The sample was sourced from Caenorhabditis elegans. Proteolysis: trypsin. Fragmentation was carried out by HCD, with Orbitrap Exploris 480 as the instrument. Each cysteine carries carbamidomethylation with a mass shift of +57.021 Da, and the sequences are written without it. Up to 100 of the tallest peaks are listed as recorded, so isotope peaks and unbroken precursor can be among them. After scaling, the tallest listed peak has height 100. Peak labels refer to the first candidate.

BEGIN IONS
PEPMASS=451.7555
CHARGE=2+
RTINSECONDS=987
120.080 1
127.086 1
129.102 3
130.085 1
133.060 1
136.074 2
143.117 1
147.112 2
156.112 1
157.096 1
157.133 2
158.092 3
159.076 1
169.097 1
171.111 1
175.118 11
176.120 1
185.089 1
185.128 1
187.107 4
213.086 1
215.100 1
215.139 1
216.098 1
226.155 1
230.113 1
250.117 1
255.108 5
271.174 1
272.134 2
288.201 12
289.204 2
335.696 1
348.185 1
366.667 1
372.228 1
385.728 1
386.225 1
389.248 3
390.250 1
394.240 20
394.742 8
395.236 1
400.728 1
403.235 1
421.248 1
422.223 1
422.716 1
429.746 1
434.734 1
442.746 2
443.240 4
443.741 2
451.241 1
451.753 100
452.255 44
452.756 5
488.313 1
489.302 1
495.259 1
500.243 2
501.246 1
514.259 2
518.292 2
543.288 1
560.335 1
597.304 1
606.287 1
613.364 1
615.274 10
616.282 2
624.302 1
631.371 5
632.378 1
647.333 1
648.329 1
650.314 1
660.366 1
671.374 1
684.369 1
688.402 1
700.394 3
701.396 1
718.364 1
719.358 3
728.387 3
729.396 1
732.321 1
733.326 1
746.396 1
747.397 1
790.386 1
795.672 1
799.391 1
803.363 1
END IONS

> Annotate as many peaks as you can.
y1 at 175.118 | y2 at 288.201 | y3 at 389.248 | y4 at 518.292 | y5 at 631.371 | y6^2+ at 394.240 | b2 at 272.134 | b4 at 514.259 | b6 at 728.387 | y1-NH3 at 158.092 | y2-NH3 at 271.174 | y5-H2O at 613.364 | y6-NH3^2+ at 385.728 | b2-NH3 at 255.108 | a6 at 700.394 | precursor-H2O^2+ at 442.746 | precursor-NH3^2+ at 443.240 | precursor^2+ at 451.753 | int. TL at 215.139 | y1 isotope at 176.120 | y2 isotope at 289.204 | y3 isotope at 390.250 | y6^2+ isotope at 394.742 | precursor-NH3^2+ isotope at 443.741 | precursor^2+ isotope at 452.255 | precursor^2+ 2nd isotope at 452.756 | y5 isotope at 632.378 | a6 isotope at 701.396 | b6 isotope at 729.396

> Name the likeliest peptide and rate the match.
DRLETLR
How sure: confident, 99%